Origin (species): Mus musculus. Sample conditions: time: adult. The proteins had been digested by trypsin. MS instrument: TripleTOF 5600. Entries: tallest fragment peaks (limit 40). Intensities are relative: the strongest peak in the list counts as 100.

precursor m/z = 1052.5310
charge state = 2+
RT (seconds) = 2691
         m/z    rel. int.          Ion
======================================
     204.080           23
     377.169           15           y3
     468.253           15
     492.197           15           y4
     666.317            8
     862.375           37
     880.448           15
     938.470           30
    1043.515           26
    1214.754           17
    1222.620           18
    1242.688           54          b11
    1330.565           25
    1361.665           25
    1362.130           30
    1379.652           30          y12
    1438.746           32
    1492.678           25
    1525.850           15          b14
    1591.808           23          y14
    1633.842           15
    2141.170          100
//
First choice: IDGNLVIRPYTPVSSDDDK, probability 0.90
PTMs: none
Calculated mass: 2103.0484 Da
Explained intensity: 26%
Cleavages seen: 6 of 18
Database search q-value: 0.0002
Taxon: Mus musculus
Measured neutral mass: 2103.047 Da
Residues the ladder does not order: I1-L5, V6-I7, R8-T11, P12-S14, D17-K19